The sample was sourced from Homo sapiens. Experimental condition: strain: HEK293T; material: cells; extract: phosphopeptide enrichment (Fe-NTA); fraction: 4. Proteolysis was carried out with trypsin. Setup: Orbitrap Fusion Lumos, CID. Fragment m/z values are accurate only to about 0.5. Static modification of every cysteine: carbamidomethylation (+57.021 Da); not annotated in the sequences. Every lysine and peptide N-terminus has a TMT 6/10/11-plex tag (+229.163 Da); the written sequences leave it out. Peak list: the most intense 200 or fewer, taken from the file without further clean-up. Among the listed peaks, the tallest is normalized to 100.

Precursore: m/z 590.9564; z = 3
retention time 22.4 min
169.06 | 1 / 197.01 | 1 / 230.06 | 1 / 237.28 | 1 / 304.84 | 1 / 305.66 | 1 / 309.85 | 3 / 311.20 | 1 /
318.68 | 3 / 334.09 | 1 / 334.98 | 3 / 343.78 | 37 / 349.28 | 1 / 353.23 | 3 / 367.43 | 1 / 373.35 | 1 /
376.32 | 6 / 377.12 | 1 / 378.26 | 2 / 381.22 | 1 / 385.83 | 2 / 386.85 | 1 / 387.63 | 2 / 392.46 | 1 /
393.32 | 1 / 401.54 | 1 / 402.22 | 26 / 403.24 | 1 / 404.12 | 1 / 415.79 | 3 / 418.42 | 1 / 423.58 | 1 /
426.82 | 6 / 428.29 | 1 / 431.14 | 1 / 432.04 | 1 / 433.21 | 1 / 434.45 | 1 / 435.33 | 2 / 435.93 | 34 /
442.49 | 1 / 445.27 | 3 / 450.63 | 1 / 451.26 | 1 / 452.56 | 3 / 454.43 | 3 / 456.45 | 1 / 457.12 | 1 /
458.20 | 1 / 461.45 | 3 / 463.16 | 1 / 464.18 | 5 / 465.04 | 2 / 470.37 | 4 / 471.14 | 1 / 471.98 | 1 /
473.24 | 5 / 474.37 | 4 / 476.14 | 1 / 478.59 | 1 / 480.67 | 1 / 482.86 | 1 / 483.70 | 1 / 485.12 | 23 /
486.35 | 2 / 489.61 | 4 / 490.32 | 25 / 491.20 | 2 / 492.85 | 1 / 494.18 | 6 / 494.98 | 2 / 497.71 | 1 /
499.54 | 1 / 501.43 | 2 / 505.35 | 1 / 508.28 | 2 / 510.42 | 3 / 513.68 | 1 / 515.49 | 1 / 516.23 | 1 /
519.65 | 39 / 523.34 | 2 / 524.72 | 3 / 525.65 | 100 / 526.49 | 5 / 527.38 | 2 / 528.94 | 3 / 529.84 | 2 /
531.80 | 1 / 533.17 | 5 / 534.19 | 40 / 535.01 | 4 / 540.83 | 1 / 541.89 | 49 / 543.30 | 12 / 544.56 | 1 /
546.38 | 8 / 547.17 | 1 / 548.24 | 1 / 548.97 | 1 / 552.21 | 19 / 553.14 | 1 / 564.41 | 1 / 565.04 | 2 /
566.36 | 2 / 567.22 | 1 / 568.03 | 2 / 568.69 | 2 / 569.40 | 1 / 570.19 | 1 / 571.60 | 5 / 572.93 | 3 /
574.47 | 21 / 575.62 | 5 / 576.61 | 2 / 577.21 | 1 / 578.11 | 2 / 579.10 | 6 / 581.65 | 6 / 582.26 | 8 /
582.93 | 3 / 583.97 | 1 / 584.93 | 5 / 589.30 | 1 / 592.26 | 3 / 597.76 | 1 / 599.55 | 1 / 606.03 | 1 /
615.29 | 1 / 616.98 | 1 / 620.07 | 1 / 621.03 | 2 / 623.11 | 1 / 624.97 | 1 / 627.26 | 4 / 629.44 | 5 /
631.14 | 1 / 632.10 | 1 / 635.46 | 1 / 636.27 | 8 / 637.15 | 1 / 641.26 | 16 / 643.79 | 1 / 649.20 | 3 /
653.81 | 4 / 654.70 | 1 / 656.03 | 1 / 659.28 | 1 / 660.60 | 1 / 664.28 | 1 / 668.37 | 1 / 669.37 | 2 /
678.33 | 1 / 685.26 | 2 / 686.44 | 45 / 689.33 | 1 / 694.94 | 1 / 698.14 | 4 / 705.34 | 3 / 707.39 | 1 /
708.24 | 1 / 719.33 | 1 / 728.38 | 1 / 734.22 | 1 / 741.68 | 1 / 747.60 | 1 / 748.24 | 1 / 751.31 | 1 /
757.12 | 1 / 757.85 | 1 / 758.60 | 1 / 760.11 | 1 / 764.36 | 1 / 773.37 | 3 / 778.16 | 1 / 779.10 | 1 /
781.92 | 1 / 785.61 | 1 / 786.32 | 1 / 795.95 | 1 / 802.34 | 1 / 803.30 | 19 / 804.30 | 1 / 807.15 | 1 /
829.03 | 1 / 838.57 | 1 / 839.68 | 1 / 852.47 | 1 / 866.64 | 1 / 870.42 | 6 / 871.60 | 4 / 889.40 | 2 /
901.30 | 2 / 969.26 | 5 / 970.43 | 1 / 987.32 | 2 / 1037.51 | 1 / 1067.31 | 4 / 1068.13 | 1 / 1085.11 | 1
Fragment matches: y_1 +K at 376.32 | y_2 +N at 490.32 | y_4 +PV at 686.44 | y_4++ at 343.78 | y_5 +S at 773.37 | y_6 +P at 870.42 | y_6++ at 435.93 | y_7++ +S(ph) at 519.65 | b_2 +SH at 454.43 | b_5 +S(ph)LS(ph) at 901.30 | b_7++ +PS at 543.30 | b_9++ +PV at 641.26 | y_7-H3PO4++ at 470.37 | b_3-H3PO4 at 523.34 | b_4-H3PO4 at 636.27 | b_4-H3PO4++ at 318.68 | b_5-H3PO4 at 803.30 | b_5-H3PO4++ at 402.22 | b_7-H3PO4++ at 494.18 | b_7-H2O++ at 534.19 | y_2 iso1 at 491.20 | b_4-H3PO4 iso1 at 637.15 | b_5-H3PO4 iso1 at 804.30 | y_6 iso1 at 871.60
Suggested sequence: SHS(ph)LS(ph)PSPVNK (confidence 0.55); alternatively S(ph)HSLS(ph)PSPVNK (confidence 0.45)
The peaks do not settle the modification site.
From protein: Centrosomal protein of 95 kDa (CEP95, Q96GE4)
Neutral mass: 1769.847 Da